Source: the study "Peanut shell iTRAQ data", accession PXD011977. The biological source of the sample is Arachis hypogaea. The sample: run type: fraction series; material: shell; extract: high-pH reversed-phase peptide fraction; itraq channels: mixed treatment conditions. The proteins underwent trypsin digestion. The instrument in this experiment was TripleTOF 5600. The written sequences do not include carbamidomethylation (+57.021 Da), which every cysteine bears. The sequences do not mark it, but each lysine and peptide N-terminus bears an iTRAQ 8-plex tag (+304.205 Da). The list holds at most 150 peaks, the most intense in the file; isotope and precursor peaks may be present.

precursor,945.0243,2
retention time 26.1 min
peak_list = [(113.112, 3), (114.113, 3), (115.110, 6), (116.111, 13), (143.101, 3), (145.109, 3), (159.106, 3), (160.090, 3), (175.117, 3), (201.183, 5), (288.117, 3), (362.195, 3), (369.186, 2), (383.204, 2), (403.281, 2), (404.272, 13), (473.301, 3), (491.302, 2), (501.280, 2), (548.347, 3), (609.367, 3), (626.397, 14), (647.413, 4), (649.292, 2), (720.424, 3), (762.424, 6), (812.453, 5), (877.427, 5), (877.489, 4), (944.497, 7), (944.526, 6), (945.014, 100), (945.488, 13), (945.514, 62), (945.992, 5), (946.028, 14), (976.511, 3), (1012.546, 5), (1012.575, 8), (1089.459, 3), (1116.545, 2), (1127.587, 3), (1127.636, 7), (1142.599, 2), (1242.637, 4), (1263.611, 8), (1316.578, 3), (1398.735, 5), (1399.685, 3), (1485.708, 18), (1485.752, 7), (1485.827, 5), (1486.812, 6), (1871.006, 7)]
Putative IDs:
1. VSGVDDVTGEPLIQR, almost certain
Mods: only the fixed ones
Elemental formula: C74[13C]7H137N22[15N]O28
Calculated monoisotopic mass: 1888.0209 Da
Mass error: +7.0 ppm
Bonds covered: 9 of 14
Source protein: adenylate kinase (Ahy_A01g002415, A0A445ER63)
Organism: Arachis hypogaea
Observed mass: 1888.034 Da
Residues the ladder does not order: G3-V4, G9-E10, P11-Q14
Peak assignments:
113.112: reporter
114.113: reporter
115.110: reporter
116.111: reporter
175.117: y1
288.117: internal-TGE
404.272: b1
473.301: b2-H2O
491.302: b2
609.367: y5-NH3
626.397: y5
647.413: b4
762.424: b5
812.453: y7
945.014: p++
945.514: p++ isotope
976.511: b7
1012.575: y9
1127.587: y10
1242.637: y11
1263.611: b10
1398.735: y13
1485.752: y14